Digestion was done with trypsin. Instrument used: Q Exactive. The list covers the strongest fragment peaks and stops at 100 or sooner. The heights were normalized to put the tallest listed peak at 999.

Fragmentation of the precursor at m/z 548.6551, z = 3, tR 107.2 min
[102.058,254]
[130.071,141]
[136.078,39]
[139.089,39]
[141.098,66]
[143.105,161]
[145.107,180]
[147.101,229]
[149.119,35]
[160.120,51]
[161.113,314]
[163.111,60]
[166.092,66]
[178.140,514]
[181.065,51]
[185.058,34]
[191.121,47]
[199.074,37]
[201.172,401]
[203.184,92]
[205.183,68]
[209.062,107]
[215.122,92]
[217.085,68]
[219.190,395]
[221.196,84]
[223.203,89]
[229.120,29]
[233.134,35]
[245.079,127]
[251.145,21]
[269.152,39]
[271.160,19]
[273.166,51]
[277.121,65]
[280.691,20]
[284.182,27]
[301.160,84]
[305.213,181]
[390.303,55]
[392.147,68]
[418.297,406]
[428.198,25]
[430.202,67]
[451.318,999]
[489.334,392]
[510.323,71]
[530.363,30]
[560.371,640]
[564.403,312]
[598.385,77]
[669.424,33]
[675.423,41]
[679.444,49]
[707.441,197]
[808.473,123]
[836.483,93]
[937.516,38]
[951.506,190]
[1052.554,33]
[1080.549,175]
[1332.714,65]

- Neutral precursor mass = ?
  Result 1642.943 Da; calc: (m/z − 1.00728) × 3.

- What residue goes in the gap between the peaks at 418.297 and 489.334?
  That is a gap of 71.037, so it matches alanine (A) (residue mass 71.037).

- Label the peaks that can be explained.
  451.318 = y1 | 564.403 = y2 | 808.473 = y4 | 937.516 = y5 | 418.297 = b1 | 489.334 = b2 | 560.371 = b3 | 707.441 = b4 | 836.483 = b5 | 951.506 = b6 | 1080.549 = b7 | 390.303 = a1 | 679.444 = a4 | 1052.554 = a7 | 245.079 = internal-ED | 392.147 = internal-FED | 305.213 = intact tag

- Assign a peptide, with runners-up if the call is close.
  [iTRAQ8plex]-IAAFEDELK[iTRAQ8plex], 0.99

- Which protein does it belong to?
  Phenylalanine ammonia-lyase (Lalb_Chr25g0289081, A0A6A4N9I1, Lupinus albus), residues 629 to 637.

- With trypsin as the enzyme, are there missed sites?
  None.